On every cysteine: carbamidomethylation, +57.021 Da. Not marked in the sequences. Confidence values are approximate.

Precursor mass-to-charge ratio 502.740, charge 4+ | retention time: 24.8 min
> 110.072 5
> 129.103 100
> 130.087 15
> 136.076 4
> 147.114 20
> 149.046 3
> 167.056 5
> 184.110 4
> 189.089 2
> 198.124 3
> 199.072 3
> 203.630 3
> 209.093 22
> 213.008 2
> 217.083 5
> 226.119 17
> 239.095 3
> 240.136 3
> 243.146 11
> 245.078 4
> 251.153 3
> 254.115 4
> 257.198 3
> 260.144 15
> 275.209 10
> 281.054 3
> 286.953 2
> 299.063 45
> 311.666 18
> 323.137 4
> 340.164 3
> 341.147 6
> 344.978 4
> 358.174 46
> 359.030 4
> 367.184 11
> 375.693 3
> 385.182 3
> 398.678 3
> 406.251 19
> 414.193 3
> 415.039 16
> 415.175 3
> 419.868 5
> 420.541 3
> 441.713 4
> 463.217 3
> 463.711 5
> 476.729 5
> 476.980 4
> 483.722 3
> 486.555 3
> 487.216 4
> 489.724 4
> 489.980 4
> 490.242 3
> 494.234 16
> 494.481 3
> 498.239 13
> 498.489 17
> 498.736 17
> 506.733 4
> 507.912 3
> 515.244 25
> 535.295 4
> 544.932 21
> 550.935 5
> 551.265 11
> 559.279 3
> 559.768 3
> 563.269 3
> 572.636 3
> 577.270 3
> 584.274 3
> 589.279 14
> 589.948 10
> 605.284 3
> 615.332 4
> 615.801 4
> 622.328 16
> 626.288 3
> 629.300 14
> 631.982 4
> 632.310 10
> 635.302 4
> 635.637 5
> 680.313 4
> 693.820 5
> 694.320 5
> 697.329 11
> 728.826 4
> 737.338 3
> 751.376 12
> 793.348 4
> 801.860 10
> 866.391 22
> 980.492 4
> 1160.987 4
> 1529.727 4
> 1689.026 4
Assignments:
- y1, 147.11
- y2, 275.21
- y3, 406.25
- y3++, 203.63
- y4, 535.30
- y5, 622.33
- y5++, 311.67
- y6, 751.38
- y7, 866.39
- y8++, 490.24
- y10++, 615.80
- y11++, 697.33
- y13+++, 550.94
- y14+++, 589.28
- y15+++, 631.98
- b2, 243.15
- b3, 358.17
- b4, 487.22
- b8++, 515.24
- b10++, 629.30
- b10+++, 419.87
- b11++, 693.82
- b12++, 737.34
- b13++, 801.86
- y1-H2O, 129.10
- y1-NH3, 130.09
- y2-H2O, 257.20
- y6-H2O++, 367.18
- b2-NH3, 226.12
- b3-H2O, 340.16
- b3-NH3, 341.15
- b8-NH3++, 506.73
- b9-NH3++, 563.27
- b12-NH3++, 728.83
- b13-NH3++, 793.35
- prec-H2O++++, 498.24
- prec-NH3++++, 498.49
- int ES-CO, 189.09
- int ES-H2O, 199.07
- int ES, 217.08
- int DE, 245.08
- int HI, 251.15
- int MK, 260.14
- int YNH, 415.18
- imm. H, 110.07
- imm. Y, 136.08
- prec-NH3++++ isotope, 498.74
- b11++ isotope, 694.32
ID: NKDEKYNHIDESEMKK
Certainty: highly likely, 90%
Could also be: none found
PTMs: none
Calculated mass: 2006.9368 Da
Protein: Heat shock protein 105 kDa (HSPH1, Q92598)
Protein positions: 735-750
Organism: Homo sapiens
Stretches of unproven order: N7-H8

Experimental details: Derived from Homo sapiens. The protease used was trypsin. Spectra were acquired by HCD fragmentation.